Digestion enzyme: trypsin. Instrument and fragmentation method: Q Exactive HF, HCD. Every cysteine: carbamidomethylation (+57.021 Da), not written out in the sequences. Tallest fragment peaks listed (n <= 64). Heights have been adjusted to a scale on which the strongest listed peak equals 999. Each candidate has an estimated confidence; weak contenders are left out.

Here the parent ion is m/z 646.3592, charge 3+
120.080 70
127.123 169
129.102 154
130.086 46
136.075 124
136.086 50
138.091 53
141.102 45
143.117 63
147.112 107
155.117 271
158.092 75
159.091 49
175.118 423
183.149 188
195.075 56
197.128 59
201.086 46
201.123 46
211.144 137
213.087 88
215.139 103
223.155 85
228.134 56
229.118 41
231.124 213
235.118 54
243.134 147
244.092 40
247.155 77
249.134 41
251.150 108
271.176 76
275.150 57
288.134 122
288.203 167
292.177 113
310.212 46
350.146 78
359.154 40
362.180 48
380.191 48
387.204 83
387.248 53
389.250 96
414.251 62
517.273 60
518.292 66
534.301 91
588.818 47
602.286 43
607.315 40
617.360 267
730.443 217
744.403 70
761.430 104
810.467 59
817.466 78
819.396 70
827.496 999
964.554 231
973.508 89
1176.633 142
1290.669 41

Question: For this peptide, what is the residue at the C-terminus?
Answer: Arginine (R)

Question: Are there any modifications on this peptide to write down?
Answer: Yes, list an acetaldehyde adduct on the N-terminus.

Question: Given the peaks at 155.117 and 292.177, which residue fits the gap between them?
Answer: That is a gap of 137.060, so it matches histidine (H) (residue mass 137.059).

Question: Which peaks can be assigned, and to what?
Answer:
y1 175.118
y2 288.203
y3 389.250
y4 518.292
y5 617.360
y6 730.443
y7 827.496
y7 2+ 414.251
y8 964.554
y10 1176.633
y10 2+ 588.818
y11 1290.669
b1 155.117
b2 292.177
b4 534.301
b6 761.430
b8 973.508
y1-NH3 158.092
y2-NH3 271.176
y7-NH3 810.467
b2-NH3 275.150
b3-H2O 387.248
b4-NH3 517.273
b6-NH3 744.403
a1 127.123
internal PI-CO 183.149
internal TL-H2O 197.128
internal VE-CO 201.123
internal PI 211.144
internal PD 213.087
internal TL 215.139
internal HL-CO 223.155
internal IN 228.134
internal VE 229.118
internal HP 235.118
internal LE 243.134
internal HL 251.150
internal PIV 310.212
internal PDH 350.146
internal HLE-H2O 362.180
internal HLE 380.191

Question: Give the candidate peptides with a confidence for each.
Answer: [Delta:H(2)C(2)]-KHLEINPDHPIVETLR (confidence 90%)

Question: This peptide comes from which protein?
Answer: Heat shock protein HSP 90-beta (HSP90AB1, P08238), residues 624 to 639.

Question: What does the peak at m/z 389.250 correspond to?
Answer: It is y3 at m/z 389.250: the last 3 residues (TLR), charge 1+.